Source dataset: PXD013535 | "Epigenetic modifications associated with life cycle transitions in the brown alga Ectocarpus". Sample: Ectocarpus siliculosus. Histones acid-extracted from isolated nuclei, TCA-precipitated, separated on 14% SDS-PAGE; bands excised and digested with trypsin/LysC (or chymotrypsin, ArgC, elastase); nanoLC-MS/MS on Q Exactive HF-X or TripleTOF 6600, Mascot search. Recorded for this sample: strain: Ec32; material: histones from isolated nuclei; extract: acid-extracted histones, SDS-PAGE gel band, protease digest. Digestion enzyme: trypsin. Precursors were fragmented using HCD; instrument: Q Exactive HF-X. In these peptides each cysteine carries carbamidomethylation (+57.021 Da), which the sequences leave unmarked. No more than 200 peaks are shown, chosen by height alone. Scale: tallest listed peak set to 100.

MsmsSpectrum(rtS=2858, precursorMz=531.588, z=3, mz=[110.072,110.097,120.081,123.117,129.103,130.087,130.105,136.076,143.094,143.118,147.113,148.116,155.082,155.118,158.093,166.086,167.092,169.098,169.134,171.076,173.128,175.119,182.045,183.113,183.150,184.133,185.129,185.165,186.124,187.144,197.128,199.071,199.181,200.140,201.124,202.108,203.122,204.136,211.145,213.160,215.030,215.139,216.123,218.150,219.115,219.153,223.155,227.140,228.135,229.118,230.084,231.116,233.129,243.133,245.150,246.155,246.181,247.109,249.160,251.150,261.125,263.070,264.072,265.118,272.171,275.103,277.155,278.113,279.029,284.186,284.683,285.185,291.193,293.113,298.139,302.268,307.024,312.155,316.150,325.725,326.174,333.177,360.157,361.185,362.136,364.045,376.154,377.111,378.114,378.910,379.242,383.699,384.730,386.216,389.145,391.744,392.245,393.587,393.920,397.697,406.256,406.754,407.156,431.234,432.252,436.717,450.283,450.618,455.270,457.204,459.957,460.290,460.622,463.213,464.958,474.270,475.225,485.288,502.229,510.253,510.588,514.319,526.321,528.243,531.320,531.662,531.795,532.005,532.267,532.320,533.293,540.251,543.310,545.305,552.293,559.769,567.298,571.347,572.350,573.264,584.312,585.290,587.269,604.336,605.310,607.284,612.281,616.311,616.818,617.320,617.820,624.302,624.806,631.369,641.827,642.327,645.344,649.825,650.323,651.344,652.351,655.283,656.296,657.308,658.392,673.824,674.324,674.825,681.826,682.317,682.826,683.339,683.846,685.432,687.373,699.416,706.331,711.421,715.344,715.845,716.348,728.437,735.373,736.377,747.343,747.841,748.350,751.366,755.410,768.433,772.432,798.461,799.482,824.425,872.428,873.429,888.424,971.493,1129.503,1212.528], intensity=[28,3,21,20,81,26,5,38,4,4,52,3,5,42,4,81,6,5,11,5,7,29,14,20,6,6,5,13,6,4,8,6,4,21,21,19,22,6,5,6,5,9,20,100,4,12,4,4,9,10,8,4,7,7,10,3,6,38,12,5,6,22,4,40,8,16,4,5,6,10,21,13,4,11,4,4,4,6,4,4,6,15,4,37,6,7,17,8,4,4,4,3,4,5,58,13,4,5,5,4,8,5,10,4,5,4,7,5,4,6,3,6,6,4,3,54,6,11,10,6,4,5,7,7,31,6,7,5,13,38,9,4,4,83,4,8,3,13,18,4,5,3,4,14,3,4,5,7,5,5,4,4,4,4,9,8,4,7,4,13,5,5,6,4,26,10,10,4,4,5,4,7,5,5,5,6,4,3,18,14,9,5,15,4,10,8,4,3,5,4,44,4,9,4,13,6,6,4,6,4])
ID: VM(+15.99)DLM(+15.99)VHMATVDAK (confidence 0.98)
PTMs: oxidation on M2 and oxidation on M5
Formula: C66H113N17O22S3
Calculated monoisotopic mass: 1591.7408 Da
Bond coverage: 12 of 13
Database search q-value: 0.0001
From protein: Glyceraldehyde-3-phosphate dehydrogenase (GAP, D7FSU9)
Location: 367-380
Taxon: Ectocarpus siliculosus
Order not shown by the fragments: T10-V11
Ions assigned: 147.11 y1, 218.15 y2, 333.18 y3, 533.29 y5, 604.34 y6, 735.37 y7, 872.43 y8, 436.72 y8++, 971.49 y9, 559.77 y10++, 616.31 y11++, 673.82 y12++, 747.34 y13++, 247.11 b2, 362.14 b3, 475.23 b4, 129.10 y1-H2O, 130.09 y1-NH3, 200.14 y2-H2O, 201.12 y2-NH3, 316.15 y3-NH3, 584.31 y11-CH4SO++, 641.83 y12-CH4SO++, 715.34 y13-CH4SO++, 183.11 b2-CH4SO, 298.14 b3-CH4SO, 457.20 b4-H2O, 219.12 a2, 510.25 p-CH4SO+++, 376.15 internal-M(+15.99)DL, 110.07 Imm-H, 130.11 y1-H2O 13C, 148.12 y1 13C, 219.15 y2 13C, 510.59 p-CH4SO+++ 13C, 616.82 y11++ 13C, 617.32 y11++ 13C2, 617.82 y11++ 13C3, 642.33 y12-CH4SO++ 13C, 674.32 y12++ 13C, 674.83 y12++ 13C2, 715.85 y13-CH4SO++ 13C, 716.35 y13-CH4SO++ 13C2, 736.38 y7 13C, 747.84 y13++ 13C, 873.43 y8 13C